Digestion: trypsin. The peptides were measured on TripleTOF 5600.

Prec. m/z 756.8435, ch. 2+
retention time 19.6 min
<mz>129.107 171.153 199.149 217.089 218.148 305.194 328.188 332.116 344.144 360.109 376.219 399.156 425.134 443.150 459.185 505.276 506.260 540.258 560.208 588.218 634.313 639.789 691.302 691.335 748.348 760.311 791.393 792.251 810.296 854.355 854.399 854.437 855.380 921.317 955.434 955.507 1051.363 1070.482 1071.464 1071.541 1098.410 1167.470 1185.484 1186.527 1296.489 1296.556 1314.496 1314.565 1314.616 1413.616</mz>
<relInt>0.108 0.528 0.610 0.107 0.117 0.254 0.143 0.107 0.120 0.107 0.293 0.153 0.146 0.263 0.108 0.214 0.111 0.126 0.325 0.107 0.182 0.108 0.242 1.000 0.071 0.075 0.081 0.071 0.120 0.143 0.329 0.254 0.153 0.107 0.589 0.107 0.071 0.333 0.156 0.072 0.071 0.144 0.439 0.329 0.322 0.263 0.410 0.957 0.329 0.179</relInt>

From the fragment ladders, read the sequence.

The precursor ion (m/z 756.8435, charge 2+) has a neutral mass of 1511.672 Da.

The y-ion series, read from the C-terminus, with a start of 19.018 (water plus a proton):
y2 218.148: +199.130 = maybe A + K; order not shown
y3 305.194: +87.046 = S
y4 376.219: +71.025 = A
y5 505.276: +129.057 = E
y6 634.313: +129.037 = E
y7 691.335: +57.022 = G
y8 854.399: +163.064 = Y
y9 955.434: +101.035 = T
y11 1185.484: +230.050 = a gap consistent with D + D
Final y -> MH+: 327.20 = residues not identified by this step

b series, N-terminal residue first, counted from a proton (1.007):
b2 199.149: +198.142 = a gap consistent with V + V
b3 328.188: +129.039 = E

Sequence with mass gaps: [gap 198.142]E[gap 230.050]TYGEEAS[gap 199.130].

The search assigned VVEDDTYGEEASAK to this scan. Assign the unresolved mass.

198.142: VV, 198.137 by calculation
230.050: DD, 230.054 by calculation
199.130: AK, 199.132 by calculation
The whole peptide comes to 1511.663 Da, against 1511.672 measured.

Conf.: 0.99
Peak assignments: 129.107 [y1-H2O]; 171.153 [a2]; 199.149 [b2]; 217.089 [internal DT]; 218.148 [y2]; 305.194 [y3]; 328.188 [b3]; 332.116 [internal DDT]; 344.144 [internal VED]; 360.109 [internal EDD]; 376.219 [y4]; 459.185 [internal VEDD]; 505.276 [y5]; 540.258 [b5-H2O]; 634.313 [y6]; 691.335 [y7]; 748.348 [p-NH3(2+)]; 854.399 [y8]; 955.434 [y9]; 1070.482 [y10]; 1167.470 [y11-H2O]; 1185.484 [y11]; 1296.489 [y12-H2O]; 1314.565 [y12]; 1413.616 [y13]